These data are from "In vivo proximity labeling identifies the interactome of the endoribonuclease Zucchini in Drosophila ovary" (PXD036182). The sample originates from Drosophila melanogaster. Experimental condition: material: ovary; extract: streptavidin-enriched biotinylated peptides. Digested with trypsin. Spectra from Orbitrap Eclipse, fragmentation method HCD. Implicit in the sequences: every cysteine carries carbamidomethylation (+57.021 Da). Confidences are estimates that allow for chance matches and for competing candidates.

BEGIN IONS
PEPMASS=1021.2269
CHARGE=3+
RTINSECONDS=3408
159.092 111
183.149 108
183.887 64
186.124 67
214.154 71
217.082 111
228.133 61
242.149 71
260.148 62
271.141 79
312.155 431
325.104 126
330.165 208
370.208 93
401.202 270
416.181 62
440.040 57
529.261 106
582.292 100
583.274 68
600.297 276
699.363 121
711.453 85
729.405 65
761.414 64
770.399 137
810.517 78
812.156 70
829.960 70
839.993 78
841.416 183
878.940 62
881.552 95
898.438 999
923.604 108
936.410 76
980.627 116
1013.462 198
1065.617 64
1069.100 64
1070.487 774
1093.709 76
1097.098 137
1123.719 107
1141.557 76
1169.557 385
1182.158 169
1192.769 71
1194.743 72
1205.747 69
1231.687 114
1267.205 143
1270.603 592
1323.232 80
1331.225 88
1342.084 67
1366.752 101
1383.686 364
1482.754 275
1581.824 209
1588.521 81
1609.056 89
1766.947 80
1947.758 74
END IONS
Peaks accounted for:
m/z 841.416: y7
m/z 898.438: y8
m/z 1013.462: y9
m/z 1070.487: y10
m/z 1169.557: y11
m/z 1270.603: y12
m/z 1383.686: y13
m/z 1482.754: y14
m/z 1581.824: y15
m/z 1766.947: y17
m/z 1097.098: y21²⁺
m/z 1182.158: y23²⁺
m/z 1231.687: y24²⁺
m/z 1267.205: y25²⁺
m/z 1331.225: y26²⁺
m/z 1366.752: y27²⁺
m/z 217.082: b2
m/z 330.165: b3
m/z 401.202: b4
m/z 529.261: b5
m/z 600.297: b6
m/z 699.363: b7
m/z 770.399: b8
m/z 839.993: b17²⁺
m/z 312.155: b3-H2O
m/z 582.292: b6-H2O
m/z 583.274: b6-NH3
m/z 186.124: int. GK
m/z 228.133: int. AVG
m/z 242.149: int. AVA
m/z 271.141: int. AQA
m/z 370.208: int. AQAV
Top hit: DTIAQAVAVGLKQGKVVITVGDGPGFYTTR
Confidence: firm
Mods: none
Taxon: Drosophila melanogaster